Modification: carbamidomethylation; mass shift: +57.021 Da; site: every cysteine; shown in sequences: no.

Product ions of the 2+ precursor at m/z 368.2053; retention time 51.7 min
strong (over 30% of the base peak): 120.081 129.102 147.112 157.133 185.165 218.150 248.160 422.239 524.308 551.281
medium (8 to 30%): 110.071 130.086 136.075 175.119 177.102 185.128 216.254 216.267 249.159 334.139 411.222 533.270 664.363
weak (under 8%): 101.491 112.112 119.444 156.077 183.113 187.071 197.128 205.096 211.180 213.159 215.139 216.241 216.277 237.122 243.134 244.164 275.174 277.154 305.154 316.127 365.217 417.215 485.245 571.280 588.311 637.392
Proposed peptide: ALEGFAK
How sure: confident, 99%
Mass error: -0.3 ppm | Cleavages seen: 6 of 6 | From protein: Glycine--tRNA ligase beta subunit (glyS, B9L938) | Observed mass: 734.396 Da | Order not shown by the fragments: none
What each peak is: 120.08 -> imm. F; 129.10 -> y1-H2O+; 130.09 -> y1-NH3+; 147.11 -> y1+; 157.13 -> a2+; 177.10 -> int GF-CO; 185.13 -> b2+; 187.07 -> int EG; 205.10 -> int GF; 215.14 -> int LE-CO; 218.15 -> y2+; 243.13 -> int LE; 316.13 -> int EGF-H2O; 334.14 -> int EGF; 365.22 -> y3+; 422.24 -> y4+; 533.27 -> y5-H2O+; 551.28 -> y5+; 571.28 -> b6-H2O+; 664.36 -> y6+

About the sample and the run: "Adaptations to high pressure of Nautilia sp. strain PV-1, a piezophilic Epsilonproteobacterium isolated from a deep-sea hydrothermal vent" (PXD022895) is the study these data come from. Organism: Nautilia sp. PV-1. Sample details: strain: PV-1; material: cells; genome: NZ_CP026530. Proteolytic enzyme: trypsin. The measurements were made on Q Exactive HF.